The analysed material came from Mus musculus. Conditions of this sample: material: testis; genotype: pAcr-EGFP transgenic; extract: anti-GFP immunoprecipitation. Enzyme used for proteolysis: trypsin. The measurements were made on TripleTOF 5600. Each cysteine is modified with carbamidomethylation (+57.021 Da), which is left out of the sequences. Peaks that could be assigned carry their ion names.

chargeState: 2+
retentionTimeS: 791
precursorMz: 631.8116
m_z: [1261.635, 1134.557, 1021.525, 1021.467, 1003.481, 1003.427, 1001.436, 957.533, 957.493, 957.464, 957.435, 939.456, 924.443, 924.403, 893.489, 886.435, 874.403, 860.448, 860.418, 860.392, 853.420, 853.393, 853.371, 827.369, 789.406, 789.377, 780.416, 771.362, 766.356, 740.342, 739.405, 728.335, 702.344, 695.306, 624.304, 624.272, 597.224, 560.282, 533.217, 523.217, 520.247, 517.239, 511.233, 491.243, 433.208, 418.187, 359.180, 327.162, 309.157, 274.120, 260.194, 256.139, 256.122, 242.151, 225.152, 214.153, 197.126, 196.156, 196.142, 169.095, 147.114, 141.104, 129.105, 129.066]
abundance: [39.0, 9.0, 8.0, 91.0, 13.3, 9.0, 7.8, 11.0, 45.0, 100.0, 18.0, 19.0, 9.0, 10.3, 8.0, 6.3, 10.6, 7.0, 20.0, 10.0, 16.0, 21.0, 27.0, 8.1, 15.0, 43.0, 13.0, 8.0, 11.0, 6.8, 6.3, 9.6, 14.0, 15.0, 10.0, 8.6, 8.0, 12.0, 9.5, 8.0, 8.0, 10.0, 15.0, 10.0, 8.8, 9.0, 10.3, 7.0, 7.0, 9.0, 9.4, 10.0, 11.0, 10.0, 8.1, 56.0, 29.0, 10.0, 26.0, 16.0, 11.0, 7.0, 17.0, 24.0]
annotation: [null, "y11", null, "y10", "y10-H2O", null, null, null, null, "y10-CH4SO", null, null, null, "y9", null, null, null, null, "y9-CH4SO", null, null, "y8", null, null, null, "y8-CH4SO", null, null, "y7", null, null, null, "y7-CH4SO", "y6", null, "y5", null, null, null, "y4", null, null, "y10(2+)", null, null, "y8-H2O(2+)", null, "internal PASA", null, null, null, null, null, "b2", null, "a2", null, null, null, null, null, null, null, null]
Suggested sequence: QIPASAATM[+15.9949]NSR
Confidence in the match: 0.99
Modifications: oxidation on M9
Chemical formula: C50H87N17O19S
Calculated monoisotopic mass: 1261.6085 Da
Backbone bonds with an ion: 8 of 11
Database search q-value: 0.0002
From protein: Spermatogenesis-associated protein 20 (Spata20, Q80YT5)
Protein positions: 239-250
Taxon: Mus musculus
Observed mass: 1261.609 Da
Residues the ladder does not order: M9-R12